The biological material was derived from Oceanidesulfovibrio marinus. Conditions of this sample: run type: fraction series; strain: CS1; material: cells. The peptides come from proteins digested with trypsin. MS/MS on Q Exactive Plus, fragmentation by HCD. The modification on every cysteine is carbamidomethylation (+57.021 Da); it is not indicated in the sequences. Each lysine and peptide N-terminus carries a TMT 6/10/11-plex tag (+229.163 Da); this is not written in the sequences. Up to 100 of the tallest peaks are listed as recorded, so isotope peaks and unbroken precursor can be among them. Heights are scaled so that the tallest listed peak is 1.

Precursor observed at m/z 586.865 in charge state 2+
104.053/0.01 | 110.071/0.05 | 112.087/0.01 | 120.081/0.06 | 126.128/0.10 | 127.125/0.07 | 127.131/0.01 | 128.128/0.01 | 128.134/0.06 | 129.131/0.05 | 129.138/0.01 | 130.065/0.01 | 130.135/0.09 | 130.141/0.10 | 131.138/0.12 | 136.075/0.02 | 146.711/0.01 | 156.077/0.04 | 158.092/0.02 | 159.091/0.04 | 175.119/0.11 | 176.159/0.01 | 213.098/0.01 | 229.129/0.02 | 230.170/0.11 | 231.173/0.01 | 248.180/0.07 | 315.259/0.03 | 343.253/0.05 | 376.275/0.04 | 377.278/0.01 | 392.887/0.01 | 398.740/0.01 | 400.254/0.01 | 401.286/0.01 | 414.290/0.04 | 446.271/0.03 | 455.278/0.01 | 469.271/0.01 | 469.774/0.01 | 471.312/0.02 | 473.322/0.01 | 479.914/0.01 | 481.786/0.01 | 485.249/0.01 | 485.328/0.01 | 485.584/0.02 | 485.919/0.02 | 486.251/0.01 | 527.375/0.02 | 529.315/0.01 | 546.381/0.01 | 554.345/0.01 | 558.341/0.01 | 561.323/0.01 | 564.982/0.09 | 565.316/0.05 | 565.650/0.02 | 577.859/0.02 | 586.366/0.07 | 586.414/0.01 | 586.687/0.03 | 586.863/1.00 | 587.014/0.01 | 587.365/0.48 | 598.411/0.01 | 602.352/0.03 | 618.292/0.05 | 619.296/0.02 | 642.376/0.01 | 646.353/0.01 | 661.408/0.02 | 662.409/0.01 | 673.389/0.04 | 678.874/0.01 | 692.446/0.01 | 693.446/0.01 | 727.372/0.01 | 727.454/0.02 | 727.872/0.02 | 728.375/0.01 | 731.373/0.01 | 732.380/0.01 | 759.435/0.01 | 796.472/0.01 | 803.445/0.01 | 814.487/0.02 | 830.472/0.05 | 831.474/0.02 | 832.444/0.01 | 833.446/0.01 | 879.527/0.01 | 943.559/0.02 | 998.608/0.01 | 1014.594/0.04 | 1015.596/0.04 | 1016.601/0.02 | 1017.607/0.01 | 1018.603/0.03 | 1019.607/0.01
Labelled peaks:
y1 +R	175.119
y4 +SLA	446.271
y6 +AE	646.353
y7 +I	759.435
y8 +A	830.472
b1 +I	343.253
b2 +A	414.290
b3 +I	527.375
b4 +A	598.411
b5 +E	727.454
b6 +S	814.487
b8 +LA	998.608
y1-NH3	158.092
y2-NH3	229.129
b6-H2O	796.472
a1	315.259
parent-H2O²⁺	577.859
parent²⁺	586.863
Imm-R-NH3	112.087
intact tag	230.170
reporter ion	126.128
reporter ion	127.125
reporter ion	127.131
reporter ion	128.128
reporter ion	128.134
reporter ion	129.131
reporter ion	129.138
reporter ion	130.135
reporter ion	130.141
reporter ion	131.138
intact tag+i	231.173
parent²⁺+i	587.365
y8+i	831.474
Candidates:
#1 IAIAESLAR, probability 0.99
Modifications: only the fixed ones
Chemical formula: C49[13C]4H94N13[15N]O15
Calculated monoisotopic mass: 1171.7128 Da
Measured neutral mass: 1171.715 Da
Stretches of unproven order: L7-A8